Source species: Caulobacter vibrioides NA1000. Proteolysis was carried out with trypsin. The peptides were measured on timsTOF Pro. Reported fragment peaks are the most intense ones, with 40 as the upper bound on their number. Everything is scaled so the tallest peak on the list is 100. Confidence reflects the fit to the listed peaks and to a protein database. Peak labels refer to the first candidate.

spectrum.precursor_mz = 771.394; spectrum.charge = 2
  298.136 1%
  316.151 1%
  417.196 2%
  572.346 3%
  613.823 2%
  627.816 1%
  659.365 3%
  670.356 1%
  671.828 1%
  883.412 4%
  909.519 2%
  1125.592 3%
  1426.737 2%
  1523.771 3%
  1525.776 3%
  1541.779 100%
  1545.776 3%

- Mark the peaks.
  298.136: b3-18
316.151: b3
417.196: b4
572.346: y6
613.823: y12^2+
659.365: y7
670.356: y13^2+
883.412: b8
909.519: y9
1125.592: y11
1426.737: y14
1541.779: precursor

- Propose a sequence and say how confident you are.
  DSITTDHISPAGSIK
Confidence: 99%
Lower-ranked matches: none found

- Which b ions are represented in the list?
  b3, b4 and b8.

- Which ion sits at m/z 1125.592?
  The signal at m/z 1125.592 corresponds to y11, namely the last 11 residues (TDHISPAGSIK), charge 1+.

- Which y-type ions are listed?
  y6, y7, y9, y11, y12, y13 and y14.